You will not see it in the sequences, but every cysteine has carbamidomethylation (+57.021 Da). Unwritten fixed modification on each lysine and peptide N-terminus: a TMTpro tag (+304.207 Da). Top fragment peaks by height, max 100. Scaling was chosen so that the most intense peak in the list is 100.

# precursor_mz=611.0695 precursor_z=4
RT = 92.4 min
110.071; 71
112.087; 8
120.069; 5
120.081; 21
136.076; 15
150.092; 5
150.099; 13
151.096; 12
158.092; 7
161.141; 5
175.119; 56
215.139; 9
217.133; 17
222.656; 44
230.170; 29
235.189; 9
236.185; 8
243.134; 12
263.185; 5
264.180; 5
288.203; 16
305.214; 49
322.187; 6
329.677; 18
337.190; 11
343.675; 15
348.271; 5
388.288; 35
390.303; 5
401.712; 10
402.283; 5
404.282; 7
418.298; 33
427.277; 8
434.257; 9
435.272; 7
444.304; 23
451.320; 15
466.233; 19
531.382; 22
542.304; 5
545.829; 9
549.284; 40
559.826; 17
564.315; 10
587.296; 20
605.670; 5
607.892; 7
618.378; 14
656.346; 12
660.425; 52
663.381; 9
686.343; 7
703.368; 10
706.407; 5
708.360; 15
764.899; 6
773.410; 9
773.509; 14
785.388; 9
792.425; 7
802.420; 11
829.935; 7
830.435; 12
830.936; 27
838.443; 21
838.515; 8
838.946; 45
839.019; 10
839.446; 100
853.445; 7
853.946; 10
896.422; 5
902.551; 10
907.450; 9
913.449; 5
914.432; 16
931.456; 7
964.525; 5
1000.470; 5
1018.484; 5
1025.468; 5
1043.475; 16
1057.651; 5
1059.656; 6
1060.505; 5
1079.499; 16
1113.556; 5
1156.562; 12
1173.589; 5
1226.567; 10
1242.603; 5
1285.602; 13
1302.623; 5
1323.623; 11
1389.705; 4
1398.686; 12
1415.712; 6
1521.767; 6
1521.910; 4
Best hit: EDHKPFGDDEVELFR
ID confidence: 0.99
Alternatives: none
PTMs: only the fixed ones
Elemental formula: C97[13C]14H167N23[15N]4O34
Share of listed intensity explained: 27%
Bond coverage: 13 of 14
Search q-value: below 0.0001
Protein match: Tetratricopeptide repeat protein 39A (TTC39A, Q5SRH9)
Location: 404-418
Measured neutral mass: 2440.249 Da
Stretches of unproven order: G7-D8
Annotated peaks:
ion	m/z
Imm-H	110.07
y1+	175.12
intact tag	305.21
b2+	549.28
Imm-F	120.08
b4++	559.83
y9+	1079.50
b3++	343.68
y11+	1323.62
y4+	564.32
y10+	1226.57
y5+	663.38
y7+	907.45
b1+	434.26
Imm-R-NH3	112.09
y3+	435.27
y6+	792.43
y1-NH3+	158.09
b3+	686.34
y2+	322.19
Apparently also in the isolation window: ILELEEENDRLR/3 at m/z 611.67, with y2+ 288.20, y3+ 444.30, b2+ 531.38, b3+ 660.43, b4+ 773.51, y6+ 802.42, b5+ 902.55, y7+ 931.46, y8+ 1060.51, y9+ 1173.59, y10+ 1302.62, b9+ 1389.71, y11+ 1415.71

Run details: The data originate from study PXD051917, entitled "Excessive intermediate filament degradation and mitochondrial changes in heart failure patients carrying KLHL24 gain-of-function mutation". Taxonomy: Homo sapiens. Proteins were cut into peptides with trypsin. Recorded with HCD fragmentation (instrument: Orbitrap Exploris 480).